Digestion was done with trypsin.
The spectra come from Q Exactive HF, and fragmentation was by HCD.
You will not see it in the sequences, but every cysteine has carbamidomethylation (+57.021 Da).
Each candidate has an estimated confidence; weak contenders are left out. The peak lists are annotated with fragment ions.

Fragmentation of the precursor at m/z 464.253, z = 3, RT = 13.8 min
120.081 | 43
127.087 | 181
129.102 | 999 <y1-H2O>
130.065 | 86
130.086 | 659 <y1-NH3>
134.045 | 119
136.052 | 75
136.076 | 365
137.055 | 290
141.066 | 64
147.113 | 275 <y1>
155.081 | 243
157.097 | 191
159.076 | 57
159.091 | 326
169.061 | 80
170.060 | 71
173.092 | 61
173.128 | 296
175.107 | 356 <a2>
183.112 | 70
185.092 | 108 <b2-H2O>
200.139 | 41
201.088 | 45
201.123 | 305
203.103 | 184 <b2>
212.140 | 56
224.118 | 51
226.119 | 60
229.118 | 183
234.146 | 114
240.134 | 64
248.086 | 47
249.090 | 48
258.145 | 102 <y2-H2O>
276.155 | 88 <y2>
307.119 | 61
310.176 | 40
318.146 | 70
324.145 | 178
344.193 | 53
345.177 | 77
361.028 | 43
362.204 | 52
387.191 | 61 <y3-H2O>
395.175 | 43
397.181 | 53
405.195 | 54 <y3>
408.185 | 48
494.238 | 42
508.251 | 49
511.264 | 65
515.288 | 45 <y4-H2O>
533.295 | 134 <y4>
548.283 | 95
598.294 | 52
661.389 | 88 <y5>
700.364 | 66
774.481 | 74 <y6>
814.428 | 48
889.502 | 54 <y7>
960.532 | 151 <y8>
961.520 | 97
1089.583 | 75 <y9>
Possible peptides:
1. TTVEADLKKEEK (0.99)
Modifications: none
Calculated mass: 1389.7351 Da
Backbone bonds with an ion: 10 of 11
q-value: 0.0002
Order taken from the database: none